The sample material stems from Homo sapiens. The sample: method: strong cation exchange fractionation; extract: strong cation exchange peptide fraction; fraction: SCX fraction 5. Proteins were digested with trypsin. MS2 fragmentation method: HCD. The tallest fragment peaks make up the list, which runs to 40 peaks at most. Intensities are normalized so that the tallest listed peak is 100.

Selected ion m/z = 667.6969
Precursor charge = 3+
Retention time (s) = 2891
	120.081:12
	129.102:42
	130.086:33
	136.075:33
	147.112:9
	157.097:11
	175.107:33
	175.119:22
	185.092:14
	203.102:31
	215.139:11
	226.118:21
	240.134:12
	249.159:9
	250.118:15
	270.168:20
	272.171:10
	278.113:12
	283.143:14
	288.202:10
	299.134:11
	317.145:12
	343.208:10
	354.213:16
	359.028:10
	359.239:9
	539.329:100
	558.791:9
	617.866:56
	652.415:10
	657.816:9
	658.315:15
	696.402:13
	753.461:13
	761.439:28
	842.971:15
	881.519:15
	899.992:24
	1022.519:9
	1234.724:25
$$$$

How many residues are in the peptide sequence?
The peptide has 18 residues.

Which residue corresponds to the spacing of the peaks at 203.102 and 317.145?
The gap equals 114.043 and corresponds to asparagine (N), which has a residue mass of 114.043.

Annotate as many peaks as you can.
175.12  y1
272.17  y2
343.21  y3
539.33  y5
270.17  y5++
652.42  y6
753.46  y7
881.52  y8
1234.72  y11
617.87  y11++
761.44  y14++
842.97  y15++
899.99  y16++
203.10  b2
317.15  b3
185.09  b2-H2O
299.13  b3-H2O
175.11  a2
215.14  internal TL
226.12  internal PQ
250.12  internal NY-CO
278.11  internal NY
354.21  internal PQK
696.40  internal PQKQTL
136.08  immonium Y

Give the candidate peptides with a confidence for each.
TTNYSTVPQKQTLPVAPR
Assignment confidence: 99%
Could also be: none in contention

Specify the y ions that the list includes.
y1, y2, y3, y5, y6, y7, y8, y11, y14, y15 and y16.

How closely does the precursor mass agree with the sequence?
m/z calculated: 667.6970. Resulting error: -0.1 ppm.